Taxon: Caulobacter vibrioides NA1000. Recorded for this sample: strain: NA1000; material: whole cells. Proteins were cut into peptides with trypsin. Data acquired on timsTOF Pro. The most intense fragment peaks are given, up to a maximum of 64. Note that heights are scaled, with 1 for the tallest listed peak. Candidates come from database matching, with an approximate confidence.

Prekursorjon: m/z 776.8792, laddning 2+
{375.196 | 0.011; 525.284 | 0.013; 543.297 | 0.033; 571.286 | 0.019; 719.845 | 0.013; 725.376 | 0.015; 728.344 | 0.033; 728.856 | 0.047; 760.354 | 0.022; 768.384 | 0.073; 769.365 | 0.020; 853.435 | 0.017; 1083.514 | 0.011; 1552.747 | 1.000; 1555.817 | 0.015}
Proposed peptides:
1) PPYNVEQAEHGGVR	fairly high
Modifications: none; Monoisotopic mass: 1551.7430 Da; Share of listed intensity explained: 83%; Backbone bonds with an ion: 5 of 13; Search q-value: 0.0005; From protein: Small heat shock protein (CCNA_03706, A0A0H3CE27); Location: 34-47; Species: Caulobacter vibrioides; Peptide ends: one end was not made by the enzyme
Peak labels: 1552.747 (precursor+), 728.344 (y13++), 571.286 (b5+), 853.435 (y8+), 725.376 (y7+), 525.284 (y5+), 719.845 (y13-NH3++)